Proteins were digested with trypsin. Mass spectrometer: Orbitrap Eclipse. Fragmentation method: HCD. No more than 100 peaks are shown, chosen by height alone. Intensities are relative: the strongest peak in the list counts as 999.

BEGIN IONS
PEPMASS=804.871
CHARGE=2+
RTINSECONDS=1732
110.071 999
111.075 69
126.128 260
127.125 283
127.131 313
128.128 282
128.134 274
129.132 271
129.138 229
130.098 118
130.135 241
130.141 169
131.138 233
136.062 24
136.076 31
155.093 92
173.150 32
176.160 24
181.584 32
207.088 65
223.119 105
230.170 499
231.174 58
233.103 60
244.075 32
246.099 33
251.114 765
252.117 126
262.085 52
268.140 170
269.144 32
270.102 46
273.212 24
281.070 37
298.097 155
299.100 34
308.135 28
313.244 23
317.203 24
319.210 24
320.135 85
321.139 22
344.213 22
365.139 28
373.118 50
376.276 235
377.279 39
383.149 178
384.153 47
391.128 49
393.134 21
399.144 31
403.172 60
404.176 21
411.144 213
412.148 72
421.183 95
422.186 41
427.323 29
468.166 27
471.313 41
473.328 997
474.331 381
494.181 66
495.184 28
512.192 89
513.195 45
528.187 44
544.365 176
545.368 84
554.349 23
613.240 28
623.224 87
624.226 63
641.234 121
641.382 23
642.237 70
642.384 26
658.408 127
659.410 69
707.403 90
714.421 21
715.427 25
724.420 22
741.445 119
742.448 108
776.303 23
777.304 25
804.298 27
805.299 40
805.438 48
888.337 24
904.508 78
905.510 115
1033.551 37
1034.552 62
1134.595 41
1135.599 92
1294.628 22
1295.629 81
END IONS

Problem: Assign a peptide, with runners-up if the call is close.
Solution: [Acetyl]-AHC[Carbamidomethyl]TEYM[Oxidation]NAPK[TMT6plex] [99%]

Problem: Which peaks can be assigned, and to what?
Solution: 110.071 (imm H), 111.075 (imm H M+1), 126.128 (reporter), 127.125 (reporter), 127.131 (reporter), 128.128 (reporter), 128.134 (reporter), 129.132 (reporter), 129.138 (reporter), 130.135 (reporter), 130.141 (reporter), 131.138 (reporter), 136.076 (imm Y), 223.119 (a2), 230.170 (whole tag), 231.174 (whole tag M+1), 233.103 (b2-H2O), 244.075 (int(C[Carbamidomethyl]T-H2O)), 251.114 (b2), 252.117 (b2 M+1), 262.085 (int(C[Carbamidomethyl]T)), 270.102 (int(HC[Carbamidomethyl]-CO)), 298.097 (int(HC[Carbamidomethyl])), 299.100 (int(HC[Carbamidomethyl]) M+1), 373.118 (int(C[Carbamidomethyl]TE-H2O)), 376.276 (y1), 377.279 (y1 M+1), 383.149 (a3), 384.153 (a3 M+1), 391.128 (int(C[Carbamidomethyl]TE)), 393.134 (b3-H2O), 399.144 (int(HC[Carbamidomethyl]T)), 411.144 (b3), 412.148 (b3 M+1), 473.328 (y2), 474.331 (y2 M+1), 494.181 (b4-H2O), 495.184 (b4-H2O M+1), 512.192 (b4), 513.195 (b4 M+1), 528.187 (int(HC[Carbamidomethyl]TE)), 544.365 (y3), 545.368 (y3 M+1), 613.240 (a5), 623.224 (b5-H2O), 624.226 (b5-H2O M+1), 641.234 (b5), 641.382 (y4-NH3), 642.237 (b5 M+1), 658.408 (y4), 659.410 (y4 M+1), 741.445 (y5-CH4SO), 742.448 (y5-CH4SO M+1), 904.508 (y6-CH4SO), 1033.551 (y7-CH4SO), 1134.595 (y8-CH4SO), 1294.628 (y9-CH4SO)

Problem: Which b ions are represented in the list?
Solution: b2, b3, b4 and b5.

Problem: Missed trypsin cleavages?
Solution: None present.